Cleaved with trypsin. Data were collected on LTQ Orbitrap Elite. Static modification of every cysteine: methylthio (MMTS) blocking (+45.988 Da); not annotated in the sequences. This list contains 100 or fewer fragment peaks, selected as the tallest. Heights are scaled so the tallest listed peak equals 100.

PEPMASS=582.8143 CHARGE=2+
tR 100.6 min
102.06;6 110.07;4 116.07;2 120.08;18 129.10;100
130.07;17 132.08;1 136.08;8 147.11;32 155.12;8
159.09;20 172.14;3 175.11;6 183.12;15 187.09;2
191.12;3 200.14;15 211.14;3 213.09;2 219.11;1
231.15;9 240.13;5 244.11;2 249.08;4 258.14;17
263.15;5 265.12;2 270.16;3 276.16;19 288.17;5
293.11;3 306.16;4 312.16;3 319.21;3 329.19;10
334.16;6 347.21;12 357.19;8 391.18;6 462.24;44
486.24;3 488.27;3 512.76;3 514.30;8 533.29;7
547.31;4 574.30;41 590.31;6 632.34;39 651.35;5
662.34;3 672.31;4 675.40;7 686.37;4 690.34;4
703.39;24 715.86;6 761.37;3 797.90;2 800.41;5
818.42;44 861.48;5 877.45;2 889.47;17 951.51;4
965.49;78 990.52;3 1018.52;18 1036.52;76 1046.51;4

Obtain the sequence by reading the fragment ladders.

The precursor has m/z 582.8143 and charge 2+, which gives a neutral mass of 1163.614 Da.

y series, C-terminal end first, starting from the mass of water plus a proton (19.018):
y1 147.11: +128.09 = K
y2 276.16: +129.05 = E
y3 462.24: +186.08 = W
y5 632.34: +170.10 = a gap, perhaps A + V, or G + L/I
y6 818.42: +186.08 = W
y7 965.49: +147.07 = F
y8 1036.52: +71.03 = A
Mass difference, last y ion to MH+: 128.10 = K

Here is the b series, read from the N-terminus and starting from a proton (1.007):
b2 200.14: +199.13 = a gap, perhaps A + K
b3 347.21: +147.07 = F
b4 533.29: +186.08 = W
b5 590.31: +57.02 = G
b6 703.39: +113.08 = L/I
b7 889.47: +186.08 = W
b8 1018.52: +129.05 = E
End of the b ladder to MH+ - H2O: 128.09 = K

The assignment is KAFWGIWEK, and calculation gives its mass as 1163.613 Da. Note that the steps do not separate L from I.

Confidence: 99%
Ion assignments:
* 129.10 = y1-H2O
* 965.49 = y7
* 1036.52 = y8
* 462.24 = y3
* 818.42 = y6
* 574.30 = precursor-NH3++
* 632.34 = y5
* 147.11 = y1
* 703.39 = b6
* 159.09 = imm. W
* 276.16 = y2
* 120.08 = imm. F
* 1018.52 = b8
* 889.47 = b7
* 258.14 = y2-H2O
* 200.14 = b2
* 347.21 = b3
* 329.19 = b3-H2O
* 357.19 = int(WGI)
* 533.29 = b4
* 675.40 = a6
* 102.06 = imm. E
* 334.16 = int(FW)
* 391.18 = int(FWG)
* 590.31 = b5
* 861.48 = a7
* 800.41 = y6-H2O
* 686.37 = b6-NH3
* 306.16 = int(FW-CO)
* 319.21 = a3
* 486.24 = int(GIWE)
* 191.12 = int(AF-CO)
* 990.52 = a8
* 172.14 = a2
* 244.11 = int(WG)
* 219.11 = int(AF)